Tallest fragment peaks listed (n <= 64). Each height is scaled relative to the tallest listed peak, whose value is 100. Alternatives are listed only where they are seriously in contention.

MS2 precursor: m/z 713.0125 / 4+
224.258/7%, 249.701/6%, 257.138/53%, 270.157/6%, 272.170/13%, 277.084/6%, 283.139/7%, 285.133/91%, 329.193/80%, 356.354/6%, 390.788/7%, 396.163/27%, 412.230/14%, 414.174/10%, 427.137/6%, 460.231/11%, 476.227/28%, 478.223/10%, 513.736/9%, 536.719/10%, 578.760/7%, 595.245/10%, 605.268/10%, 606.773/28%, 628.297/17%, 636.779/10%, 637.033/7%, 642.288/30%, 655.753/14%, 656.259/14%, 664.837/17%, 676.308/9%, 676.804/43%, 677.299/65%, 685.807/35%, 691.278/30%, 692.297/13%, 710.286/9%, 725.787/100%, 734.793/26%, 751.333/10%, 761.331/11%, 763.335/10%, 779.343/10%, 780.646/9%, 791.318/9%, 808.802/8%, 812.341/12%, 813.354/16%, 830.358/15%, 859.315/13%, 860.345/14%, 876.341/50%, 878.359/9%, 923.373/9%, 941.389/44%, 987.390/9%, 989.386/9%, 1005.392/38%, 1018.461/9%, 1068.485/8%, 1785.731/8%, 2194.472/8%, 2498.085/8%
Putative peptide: HFES[Phospho]TGRASAEGASMM[Oxidation]EDS[Phospho]SEM[Oxidation]GPR [0.50]; HFESTGRAS[Phospho]AEGASMM[Oxidation]EDS[Phospho]SEM[Oxidation]GPR [0.35]; HFEST[Phospho]GRASAEGASMM[Oxidation]EDS[Phospho]SEM[Oxidation]GPR [0.10]
Identified fragments, assuming the first:
mz,ion
272.17,y2 +PR
329.19,y3 +G
476.23,y4 +M[Oxidation]
605.27,y5 +E
692.30,y6 +S
285.13,b2 +HF
414.17,b3 +E
655.75,b12 2+
691.28,b13 2+ +A
734.79,b14 2+ +S
412.23,y4-CH4SO
628.30,y6-CH4SO
761.33,y7-H3PO4
876.34,y8-H3PO4
1005.39,y9-H3PO4
396.16,b3-H2O
478.22,b9-H3PO4 2+
513.74,b10-H3PO4 2+
606.77,b12-H3PO4 2+
642.29,b13-H3PO4 2+
685.81,b14-H3PO4 2+
725.79,b14-H2O 2+
751.33,b15-H3PO4 2+
791.32,b15-H2O 2+
257.14,a2
277.08,internal M[Oxidation]E
656.26,b12 2+ M+1

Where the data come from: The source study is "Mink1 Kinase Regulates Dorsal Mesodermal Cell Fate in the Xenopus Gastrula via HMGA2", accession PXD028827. The sample is from Xenopus tropicalis. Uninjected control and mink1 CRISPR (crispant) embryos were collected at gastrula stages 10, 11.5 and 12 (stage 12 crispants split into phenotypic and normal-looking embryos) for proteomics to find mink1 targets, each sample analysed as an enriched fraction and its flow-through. The sample: material: whole embryo lysate, soluble fraction; genotype: wild type; treatment: uninjected control; time: stage 10. The measurements were made on LTQ Orbitrap Elite.